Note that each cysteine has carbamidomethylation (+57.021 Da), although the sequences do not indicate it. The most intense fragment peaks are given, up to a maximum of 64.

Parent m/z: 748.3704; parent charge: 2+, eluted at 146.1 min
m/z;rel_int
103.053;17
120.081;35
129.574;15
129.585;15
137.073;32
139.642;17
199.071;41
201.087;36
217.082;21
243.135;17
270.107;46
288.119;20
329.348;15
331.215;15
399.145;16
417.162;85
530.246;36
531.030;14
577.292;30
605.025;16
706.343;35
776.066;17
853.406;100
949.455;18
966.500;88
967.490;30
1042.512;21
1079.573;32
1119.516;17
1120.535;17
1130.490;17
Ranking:
1. DTAEIIFESDVTR (confidence 99%)
PTMs: none; Calculated monoisotopic mass: 1494.7202 Da; Intensity explained: 59%; Bonds covered: 7 of 12
Fragment assignments:
mz,ion
853.406,y7
417.162,b4
270.107,b3-H2O
199.071,b2-H2O
530.246,b5
201.087,internal AE
120.081,F immonium
706.343,y6
1079.573,y9
577.292,y5
217.082,b2
288.119,b3
949.455,y8-NH3
243.135,internal EI

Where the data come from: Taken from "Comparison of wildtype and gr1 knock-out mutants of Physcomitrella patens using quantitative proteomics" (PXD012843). Sample species: Physcomitrium patens. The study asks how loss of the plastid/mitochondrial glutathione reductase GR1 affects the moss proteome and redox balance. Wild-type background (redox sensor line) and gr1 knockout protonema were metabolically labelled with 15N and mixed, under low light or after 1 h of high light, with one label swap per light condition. Sample details: material: protonema; treatment: low light; mixed genotypes: wild type background (plastid roGFP2 sensor line) and gr1 knockout. Digestion was done with trypsin. Peptides were fragmented with HCD and the spectra were recorded on Q Exactive.